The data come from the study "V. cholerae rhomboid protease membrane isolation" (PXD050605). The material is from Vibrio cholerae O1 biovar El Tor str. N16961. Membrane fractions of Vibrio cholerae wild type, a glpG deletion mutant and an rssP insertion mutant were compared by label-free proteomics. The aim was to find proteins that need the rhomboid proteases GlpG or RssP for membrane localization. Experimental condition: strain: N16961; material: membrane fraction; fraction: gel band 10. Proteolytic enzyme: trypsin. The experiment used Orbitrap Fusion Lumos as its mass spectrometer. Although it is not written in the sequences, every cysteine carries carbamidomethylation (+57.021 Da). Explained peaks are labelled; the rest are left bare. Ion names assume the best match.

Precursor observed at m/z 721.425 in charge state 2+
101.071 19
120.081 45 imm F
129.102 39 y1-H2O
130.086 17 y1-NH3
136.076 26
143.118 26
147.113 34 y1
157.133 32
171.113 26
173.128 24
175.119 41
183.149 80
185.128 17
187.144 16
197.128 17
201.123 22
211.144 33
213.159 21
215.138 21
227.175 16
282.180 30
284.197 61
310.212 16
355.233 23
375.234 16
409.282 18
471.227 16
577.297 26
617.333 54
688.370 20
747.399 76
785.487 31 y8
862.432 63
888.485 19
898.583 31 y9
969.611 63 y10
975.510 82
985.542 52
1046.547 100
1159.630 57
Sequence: FDPIAINAGIIGIK (prob. 0.90)
Modifications: none; Monoisotopic mass: 1440.8341 Da; Intensity explained: 18%; Cleavages seen: 4 of 13; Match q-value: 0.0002; From protein: Succinylglutamate desuccinylase/Aspartoacylase catalytic domain-containing protein (VC_2282, Q9KPT0)